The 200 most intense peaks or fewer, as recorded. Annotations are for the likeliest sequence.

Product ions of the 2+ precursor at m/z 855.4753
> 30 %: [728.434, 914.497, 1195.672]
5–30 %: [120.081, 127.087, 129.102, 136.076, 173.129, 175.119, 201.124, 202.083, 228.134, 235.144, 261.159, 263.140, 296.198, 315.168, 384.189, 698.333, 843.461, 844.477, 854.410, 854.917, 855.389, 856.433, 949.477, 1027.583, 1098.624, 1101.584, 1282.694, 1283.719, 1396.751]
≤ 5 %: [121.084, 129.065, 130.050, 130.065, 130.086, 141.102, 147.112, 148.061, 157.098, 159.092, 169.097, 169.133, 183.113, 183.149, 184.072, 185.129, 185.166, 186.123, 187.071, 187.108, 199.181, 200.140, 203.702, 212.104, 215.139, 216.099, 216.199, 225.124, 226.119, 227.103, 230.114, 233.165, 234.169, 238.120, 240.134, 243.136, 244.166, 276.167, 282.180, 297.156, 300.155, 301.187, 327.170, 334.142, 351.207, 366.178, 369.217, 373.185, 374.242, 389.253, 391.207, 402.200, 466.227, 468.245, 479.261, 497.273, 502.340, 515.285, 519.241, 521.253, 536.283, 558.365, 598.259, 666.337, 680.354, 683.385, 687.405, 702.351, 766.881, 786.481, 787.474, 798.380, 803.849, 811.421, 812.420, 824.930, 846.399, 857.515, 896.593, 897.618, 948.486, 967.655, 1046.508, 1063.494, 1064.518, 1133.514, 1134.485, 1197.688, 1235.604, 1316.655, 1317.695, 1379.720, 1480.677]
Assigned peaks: 175.119 y1+ | 276.167 y2+ | 389.253 y3+ | 502.340 y4+ | 728.434 y6+ | 843.461 y7+ | 914.497 y8+ | 1027.583 y9+ | 1098.624 y10+ | 1195.672 y11+ | 1282.694 y12+ | 1396.751 y13+ | 201.124 b2+ | 515.285 b5+ | 1379.720 y13-NH3+ | 183.113 b2-H2O+ | 296.198 b3-H2O+ | 497.273 b5-H2O+ | 173.129 a2+ | 141.102 PA-CO internal | 169.097 PA internal | 184.072 NS-H2O internal | 185.129 AL internal | 187.071 AD internal | 200.140 IN-CO internal | 202.083 NS internal | 215.139 IT internal | 225.124 EL-H2O internal | 227.103 PE internal | 228.134 IN internal | 243.136 EL internal | 282.180 PAL internal | 297.156 SIN-H2O internal | 300.155 LAD internal | 315.168 SIN internal | 369.217 SPAL internal | 402.200 SINS internal | 468.245 PALAD internal
Rank 1: ISINSPALADPELITR, 99%
Molecular formula: C75H128N20O25 | Backbone bonds with an ion: 13 of 15 | Precursor neutral mass: 1708.936 Da | Order taken from the database: I1-S2, P11-E12

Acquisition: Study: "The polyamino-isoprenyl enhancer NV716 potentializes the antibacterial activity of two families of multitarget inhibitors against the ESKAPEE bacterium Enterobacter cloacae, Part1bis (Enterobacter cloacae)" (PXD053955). The origin of the sample is Enterobacter cloacae. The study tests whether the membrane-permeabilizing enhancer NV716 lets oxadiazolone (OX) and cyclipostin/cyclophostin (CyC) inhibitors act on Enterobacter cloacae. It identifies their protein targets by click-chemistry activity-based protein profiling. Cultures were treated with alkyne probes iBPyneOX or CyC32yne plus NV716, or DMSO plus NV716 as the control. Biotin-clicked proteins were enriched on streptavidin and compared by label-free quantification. Recorded for this sample: strain: ATCC 23355; material: cell lysate; extract: streptavidin enrichment of click-labelled proteins. Peptides were generated by digestion with trypsin. The instrument in this experiment was Q Exactive Plus. Charge deconvolution was applied to those fragments whose charge was readable.